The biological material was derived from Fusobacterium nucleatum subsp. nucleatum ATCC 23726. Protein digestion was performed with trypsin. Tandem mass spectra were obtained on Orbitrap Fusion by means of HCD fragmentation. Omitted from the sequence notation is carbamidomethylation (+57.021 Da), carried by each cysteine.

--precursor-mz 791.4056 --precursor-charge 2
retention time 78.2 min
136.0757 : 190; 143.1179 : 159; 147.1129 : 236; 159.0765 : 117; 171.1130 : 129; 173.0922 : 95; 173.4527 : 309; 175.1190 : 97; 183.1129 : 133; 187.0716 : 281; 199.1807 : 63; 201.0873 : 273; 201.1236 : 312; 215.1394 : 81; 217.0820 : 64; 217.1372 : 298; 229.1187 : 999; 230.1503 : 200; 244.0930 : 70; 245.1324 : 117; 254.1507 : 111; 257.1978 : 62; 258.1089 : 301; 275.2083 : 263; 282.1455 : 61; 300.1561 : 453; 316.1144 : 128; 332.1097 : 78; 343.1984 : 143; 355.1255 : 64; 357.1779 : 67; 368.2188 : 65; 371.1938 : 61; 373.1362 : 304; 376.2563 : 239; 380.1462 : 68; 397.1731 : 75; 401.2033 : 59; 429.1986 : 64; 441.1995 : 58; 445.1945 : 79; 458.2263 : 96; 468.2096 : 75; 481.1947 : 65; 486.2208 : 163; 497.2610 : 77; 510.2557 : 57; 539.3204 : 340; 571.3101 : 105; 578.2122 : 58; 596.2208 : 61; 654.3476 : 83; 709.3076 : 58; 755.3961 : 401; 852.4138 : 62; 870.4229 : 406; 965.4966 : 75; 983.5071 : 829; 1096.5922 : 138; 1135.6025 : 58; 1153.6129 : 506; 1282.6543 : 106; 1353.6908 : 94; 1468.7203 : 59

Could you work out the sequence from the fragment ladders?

At charge 2+, a precursor m/z of 791.4056 gives a neutral mass of 1580.797 Da.

For the y series, read from the C-terminus and start from water plus a proton (19.018):
y1 147.1129: +128.0951 = K
y2 275.2083: +128.0954 = K
y3 376.2563: +101.0480 = T
y4 539.3204: +163.0641 = Y
y5 654.3476: +115.0272 = D
y6 755.3961: +101.0485 = T
y7 870.4229: +115.0268 = D
y8 983.5071: +113.0842 = L/I
y9 1096.5922: +113.0851 = L/I
y10 1153.6129: +57.0207 = G
y11 1282.6543: +129.0414 = E
y12 1353.6908: +71.0365 = A
y13 1468.7203: +115.0295 = D
MH+ exceeds the last y ion by 113.08, corresponding to L/I

With a proton (1.007) as the starting point, the b ladder from the N-terminus reads:
b2 229.1187: +228.1114 = a gap that may be D + L/I, or E + V, or M + P (this step gives no order)
b3 300.1561: +71.0374 = A
b4 429.1986: +129.0425 = E
b5 486.2208: +57.0222 = G

Peptide: LDAEGILDTDYTKK | calculated mass: 1580.793 Da. The mass differences alone cannot distinguish L from I.

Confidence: 0.99
Marked peaks: immonium Y at 136.0757, GI-CO internal at 143.1179, y1+ at 147.1129, DA-CO internal at 159.0765, GI internal at 171.1130, AE-CO internal at 173.0922, DA internal at 187.0716, AE internal at 201.0873, a2+ at 201.1236, DT internal at 217.0820, b2+ at 229.1187, TK internal at 230.1503, y2-H2O+ at 257.1978, AEG internal at 258.1089, y2+ at 275.2083, b3-H2O+ at 282.1455, b3+ at 300.1561, DAE internal at 316.1144, DTD internal at 332.1097, AEGI internal at 371.1938, DAEG internal at 373.1362, y3+ at 376.2563, TDY internal at 380.1462, a4+ at 401.2033, b4+ at 429.1986, LDTD internal at 445.1945, a5+ at 458.2263, b5-H2O+ at 468.2096, TDYT internal at 481.1947, b5+ at 486.2208, y4+ at 539.3204, y5+ at 654.3476, y6+ at 755.3961, y7-H2O+ at 852.4138, y7+ at 870.4229, y8-H2O+ at 965.4966, y8+ at 983.5071, y9+ at 1096.5922, y10-H2O+ at 1135.6025, y10+ at 1153.6129, y11+ at 1282.6543, y12+ at 1353.6908, y13+ at 1468.7203